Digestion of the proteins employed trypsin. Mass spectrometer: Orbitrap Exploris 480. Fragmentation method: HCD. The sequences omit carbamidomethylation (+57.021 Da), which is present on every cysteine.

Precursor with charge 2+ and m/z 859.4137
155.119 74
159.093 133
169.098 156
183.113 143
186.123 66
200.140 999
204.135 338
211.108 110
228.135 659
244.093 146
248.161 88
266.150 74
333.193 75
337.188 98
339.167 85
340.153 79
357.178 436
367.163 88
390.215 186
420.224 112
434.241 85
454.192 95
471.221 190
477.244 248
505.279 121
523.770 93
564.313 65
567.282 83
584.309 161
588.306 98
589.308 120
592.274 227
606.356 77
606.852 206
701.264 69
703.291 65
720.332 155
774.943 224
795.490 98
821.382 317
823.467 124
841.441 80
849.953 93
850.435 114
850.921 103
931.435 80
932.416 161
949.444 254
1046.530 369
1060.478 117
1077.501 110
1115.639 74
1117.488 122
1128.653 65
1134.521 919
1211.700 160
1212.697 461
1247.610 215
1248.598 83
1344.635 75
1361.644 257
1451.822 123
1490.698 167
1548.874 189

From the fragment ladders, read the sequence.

Precursor neutral mass is 1716.813 Da (m/z 859.4137, charge state 2+).

Starting from water plus a proton (19.018), the y series reads from the C-terminus:
y2 204.135: +185.117 = a gap that fits G + K (order open)
y3 390.215: +186.080 = W
y4 477.244: +87.029 = S
y5 592.274: +115.030 = D
y6 720.332: +128.058 = Q
y7 821.382: +101.050 = T
y8 949.444: +128.062 = Q
y9 1077.501: +128.057 = Q
y10 1134.521: +57.020 = G
y11 1247.610: +113.089 = L/I
y12 1361.644: +114.034 = N
y13 1490.698: +129.054 = E
From the last y ion to the whole peptide (MH+): 227.12 = a gap that fits A + R, or L/I + N, or Q + V (order open)

b ladder from the N-terminus, baseline proton = 1.007:
b2 228.135: +227.128 = a gap that fits A + R, or L/I + N, or Q + V (order open)
b3 357.178: +129.043 = E
b4 471.221: +114.043 = N
b5 584.309: +113.088 = L/I

So far the sequence reads {227.128}ENLGQQTQDSW{185.117}, with masses in place of the unread parts. L is written for L/I.

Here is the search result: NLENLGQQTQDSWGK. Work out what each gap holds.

227.128 Da is NL, whose residues add up to 227.127.
185.117 Da is GK, whose residues add up to 185.116.
The peptide's calculated mass is 1716.807 Da.

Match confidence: 99%
Fragment annotation: 159.093 is immonium W | 186.123 is y2-H2O+ | 200.140 is a2+ | 204.135 is y2+ | 211.108 is b2-NH3+ | 228.135 is b2+ | 244.093 is int. EN | 339.167 is b3-H2O+ | 340.153 is b3-NH3+ | 357.178 is b3+ | 390.215 is y3+ | 454.192 is b4-NH3+ | 471.221 is b4+ | 477.244 is y4+ | 567.282 is b5-NH3+ | 584.309 is b5+ | 592.274 is y5+ | 720.332 is y6+ | 821.382 is y7+ | 931.435 is y8-H2O+ | 932.416 is y8-NH3+ | 949.444 is y8+ | 1060.478 is y9-NH3+ | 1077.501 is y9+ | 1117.488 is y10-NH3+ | 1134.521 is y10+ | 1247.610 is y11+ | 1361.644 is y12+ | 1490.698 is y13+